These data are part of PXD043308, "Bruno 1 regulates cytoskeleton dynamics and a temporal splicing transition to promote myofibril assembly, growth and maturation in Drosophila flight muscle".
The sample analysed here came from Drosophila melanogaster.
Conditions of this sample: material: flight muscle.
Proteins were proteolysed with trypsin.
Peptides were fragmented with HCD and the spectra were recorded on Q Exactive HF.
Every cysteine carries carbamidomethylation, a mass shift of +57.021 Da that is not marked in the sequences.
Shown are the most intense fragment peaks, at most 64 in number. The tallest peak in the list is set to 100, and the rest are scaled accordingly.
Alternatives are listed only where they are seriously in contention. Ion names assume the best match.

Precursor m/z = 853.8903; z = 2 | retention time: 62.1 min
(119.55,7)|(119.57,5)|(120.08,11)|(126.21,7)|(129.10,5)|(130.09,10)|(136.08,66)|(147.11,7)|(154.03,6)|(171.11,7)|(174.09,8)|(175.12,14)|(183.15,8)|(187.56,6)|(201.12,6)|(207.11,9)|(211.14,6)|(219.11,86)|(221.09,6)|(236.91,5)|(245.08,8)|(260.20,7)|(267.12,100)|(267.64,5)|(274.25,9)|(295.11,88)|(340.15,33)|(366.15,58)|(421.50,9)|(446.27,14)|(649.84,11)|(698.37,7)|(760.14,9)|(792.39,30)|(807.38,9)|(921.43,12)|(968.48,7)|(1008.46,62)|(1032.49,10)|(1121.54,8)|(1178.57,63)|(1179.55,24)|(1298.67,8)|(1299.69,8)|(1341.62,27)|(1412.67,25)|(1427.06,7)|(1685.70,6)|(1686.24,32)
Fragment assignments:
  147.11 y1 +K
  260.20 y2 +I
  446.27 y3 +W
  792.39 y7
  921.43 y8 +E
  1008.46 y9 +S
  1121.54 y10 +L
  1178.57 y11 +G
  1341.62 y12 +Y
  1412.67 y13 +A
  295.11 b2 +YM
  366.15 b3 +A
  129.10 y1-H2O
  130.09 y1-NH3
  267.12 a2
  171.11 internal GL
  201.12 internal LS
  221.09 internal YG
  136.08 imm(Y)
First choice: YMAYGLSESGSDWIK (99%)
Modifications: none | Calculated mass: 1705.7658 Da | Precursor error: +0.2 ppm | Bond coverage: 10 of 14 | Neutral mass: 1705.766 Da | Residues the ladder does not order: Y1-M2, S9-D12